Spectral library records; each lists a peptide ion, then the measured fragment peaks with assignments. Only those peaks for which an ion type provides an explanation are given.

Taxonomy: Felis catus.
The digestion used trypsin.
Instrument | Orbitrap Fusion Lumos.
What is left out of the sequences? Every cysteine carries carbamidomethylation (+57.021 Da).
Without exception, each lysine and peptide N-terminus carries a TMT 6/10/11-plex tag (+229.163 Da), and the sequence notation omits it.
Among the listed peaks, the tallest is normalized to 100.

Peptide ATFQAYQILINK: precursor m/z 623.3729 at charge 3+
120.081 24 F immonium
136.075 75 Y immonium
230.170 65 intact tag
376.276 70 y1
490.319 52 y2
549.325 13 b3
603.404 45 y3
677.383 42 b4
716.486 33 y4
748.420 100 b5
829.569 16 y5
911.482 24 b6
1039.542 29 b7
Assignment confidence: confident, 99%

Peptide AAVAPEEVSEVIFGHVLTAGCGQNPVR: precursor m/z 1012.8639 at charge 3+
102.055 6 E immonium
110.071 31 H immonium
167.092 6 GH-CO internal
175.118 8 y1
195.087 8 GH internal
209.139 11 HV-CO internal
217.081 5 SE internal
227.102 10 PE internal
230.169 12 intact tag
237.134 7 HV internal
294.155 7 GHV internal
298.139 6 APE internal
301.206 10 b1
316.149 4 EVS internal
342.156 8 FGH internal
344.249 5 a2
354.213 7 y3-NH3
356.145 26 PEE internal
371.240 11 y3
372.244 22 b2
441.225 6 FGHV internal
443.316 7 a3
455.212 7 PEEV internal
471.311 39 b3
542.349 100 b4
670.357 7 y6
704.858 4 y13^2+
768.443 26 b6
883.464 10 b15^2+
887.412 27 y8
897.484 63 b7
933.001 6 b16^2+
958.448 27 y9
996.551 30 b8
1041.481 5 y10-H2O
1059.495 45 y10
1065.573 9 b9-H2O
1083.581 8 b9
1172.578 82 y11
1184.633 6 a10
1194.610 8 b10-H2O
1212.625 34 b10
1271.646 37 y12
1311.688 19 b11
1408.706 14 y13
1424.774 8 b12
1465.724 31 y14
1571.837 6 b13
1612.789 26 y15
1628.865 10 b14
1725.878 6 y16
Assignment confidence: confident, 99%

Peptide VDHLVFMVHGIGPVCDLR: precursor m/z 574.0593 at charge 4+
110.071 100 H immonium
120.080 58 F immonium
175.118 19 y1
228.134 27 GIG internal
230.170 95 intact tag
288.203 49 y2
291.167 21 b3^2+
397.242 53 b5^2+
444.265 54 b2
455.584 21 b10^3+
470.778 58 b6^2+
536.298 25 b7^2+
581.325 69 b3
682.873 24 b10^2+
759.388 35 y6
816.406 56 y7
986.504 42 y9
Assignment confidence: confident, 99%

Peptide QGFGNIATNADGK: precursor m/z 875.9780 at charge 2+
230.170 65 intact tag
330.233 16 a1
358.229 34 b1
376.275 9 y1
415.249 15 b2
433.297 100 y2
534.323 11 a3
548.322 15 y3
562.316 11 b3
619.358 8 y4
733.388 40 b5
818.471 22 a6
834.453 21 y6
846.464 16 b6
866.973 19 precursor-H2O^2+
867.464 39 precursor-NH3^2+
905.490 27 y7
917.505 17 b7
1018.561 17 b8
1132.606 18 b9
1189.635 9 y10
1318.656 47 b11
1393.706 28 y12
Assignment confidence: confident, 99%

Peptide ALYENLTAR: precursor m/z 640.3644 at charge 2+
136.076 8 Y immonium
158.092 13 y1-NH3
175.118 46 y1
229.128 10 y2-NH3
230.169 100 intact tag
273.212 21 a1
301.206 34 b1
330.176 8 y3-NH3
414.290 30 b2
574.328 28 y5
577.352 31 b3
631.356 27 precursor-H2O^2+
703.371 14 y6
706.393 34 b4
820.436 60 b5
866.429 14 y7
933.521 19 b6
979.514 37 y8
1034.561 13 b7
Assignment confidence: confident, 99%